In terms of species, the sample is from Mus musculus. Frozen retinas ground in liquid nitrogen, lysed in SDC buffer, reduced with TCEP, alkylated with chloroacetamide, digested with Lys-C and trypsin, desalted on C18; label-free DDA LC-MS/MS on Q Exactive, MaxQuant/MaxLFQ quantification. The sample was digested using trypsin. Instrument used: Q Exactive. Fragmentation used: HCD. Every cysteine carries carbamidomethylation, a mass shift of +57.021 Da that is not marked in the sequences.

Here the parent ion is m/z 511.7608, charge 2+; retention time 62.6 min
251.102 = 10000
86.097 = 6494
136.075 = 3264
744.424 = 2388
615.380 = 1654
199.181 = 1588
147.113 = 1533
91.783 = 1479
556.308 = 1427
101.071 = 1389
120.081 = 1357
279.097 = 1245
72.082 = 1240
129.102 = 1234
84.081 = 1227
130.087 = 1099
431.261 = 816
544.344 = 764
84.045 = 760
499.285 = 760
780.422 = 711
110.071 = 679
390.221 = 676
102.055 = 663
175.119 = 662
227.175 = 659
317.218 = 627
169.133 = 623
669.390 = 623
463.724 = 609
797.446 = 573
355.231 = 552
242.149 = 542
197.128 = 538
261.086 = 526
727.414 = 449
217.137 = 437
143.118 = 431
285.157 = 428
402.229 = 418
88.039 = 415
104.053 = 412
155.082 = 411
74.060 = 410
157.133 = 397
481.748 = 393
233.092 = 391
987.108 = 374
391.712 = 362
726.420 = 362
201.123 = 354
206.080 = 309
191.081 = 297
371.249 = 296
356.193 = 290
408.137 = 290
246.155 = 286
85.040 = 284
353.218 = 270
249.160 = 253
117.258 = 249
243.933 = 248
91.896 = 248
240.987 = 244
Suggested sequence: DYEALNGLK
Confidence in the match: 99%
Elemental formula: C45H71N11O16
Monoisotopic mass: 1021.5080 Da
Explained intensity: 59%
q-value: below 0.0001
Observed mass: 1021.507 Da
Residues whose order the peaks leave open: D1-Y2, G7-L8
Peaks accounted for: imm E-H2O at 84.045, imm K-NH3 at 84.081, imm L/I at 86.097, a1 at 88.039, imm E at 102.055, y1-H2O at 129.102, y1-NH3 at 130.087, imm Y at 136.075, y1 at 147.113, a2 at 251.102, b2-H2O at 261.086, b2 at 279.097, internal-LNG at 285.157, y3 at 317.218, internal-ALNG at 356.193, b3 at 408.137, y4 at 431.261, y5 at 544.344, y6 at 615.380, y7 at 744.424
Probable co-eluting peptide: ILQLGPPGTK, 2+, precursor 512.31. Ions: b2 at 227.175, b3 at 355.231, y5 at 499.285, y6 at 556.308, y7 at 669.390, y8 at 797.446